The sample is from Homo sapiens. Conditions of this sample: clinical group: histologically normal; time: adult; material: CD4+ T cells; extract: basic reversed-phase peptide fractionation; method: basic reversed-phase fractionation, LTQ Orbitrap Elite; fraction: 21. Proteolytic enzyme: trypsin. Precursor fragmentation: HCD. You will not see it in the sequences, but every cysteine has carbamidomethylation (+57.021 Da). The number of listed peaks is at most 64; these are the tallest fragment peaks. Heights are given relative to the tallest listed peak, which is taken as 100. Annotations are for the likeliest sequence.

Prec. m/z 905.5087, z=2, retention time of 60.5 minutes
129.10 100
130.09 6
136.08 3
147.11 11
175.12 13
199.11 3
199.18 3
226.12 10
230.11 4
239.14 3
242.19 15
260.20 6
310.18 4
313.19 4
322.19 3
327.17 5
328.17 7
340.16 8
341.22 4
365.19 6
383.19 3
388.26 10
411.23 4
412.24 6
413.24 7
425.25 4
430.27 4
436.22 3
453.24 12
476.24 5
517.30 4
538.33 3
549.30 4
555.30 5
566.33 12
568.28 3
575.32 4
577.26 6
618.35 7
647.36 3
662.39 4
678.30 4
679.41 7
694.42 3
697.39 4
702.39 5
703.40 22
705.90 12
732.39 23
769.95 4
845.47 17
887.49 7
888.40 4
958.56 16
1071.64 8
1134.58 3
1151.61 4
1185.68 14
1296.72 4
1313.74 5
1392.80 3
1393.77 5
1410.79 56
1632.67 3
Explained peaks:
| m/z | ion |
|---|---|
| 147.11 | y1 +K |
| 260.20 | y2 +I |
| 388.26 | y4 +GA |
| 517.30 | y5 +E |
| 618.35 | y6 +T |
| 732.39 | y7 +N |
| 845.47 | y8 +I |
| 958.56 | y9 +L |
| 1071.64 | y10 +L |
| 1185.68 | y11 +N |
| 1313.74 | y12 +Q |
| 1410.79 | y13 +P |
| 705.90 | y13++ |
| 769.95 | y14++ +K |
| 647.36 | b11++ |
| 129.10 | y1-H2O |
| 130.09 | y1-NH3 |
| 242.19 | y2-H2O |
| 1296.72 | y12-NH3 |
| 1392.80 | y13-H2O |
| 1393.77 | y13-NH3 |
| 697.39 | y13-NH3++ |
| 383.19 | b3-NH3 |
| 340.16 | PQN internal |
| 341.22 | NLL internal |
| 453.24 | PQNL internal |
| 566.33 | PQNLL internal |
| 679.41 | PQNLLI internal |
Hits: {"(carb)-DLKPQNLLINTEGAIK": "99%"}
Mods: carbamylation on the N-terminus; Elemental formula: C79H136N22O26; Calculated mass: 1808.9996 Da; Error: +1.8 ppm; Matched intensity: 67%; Bond coverage: 13 of 15; Species: Homo sapiens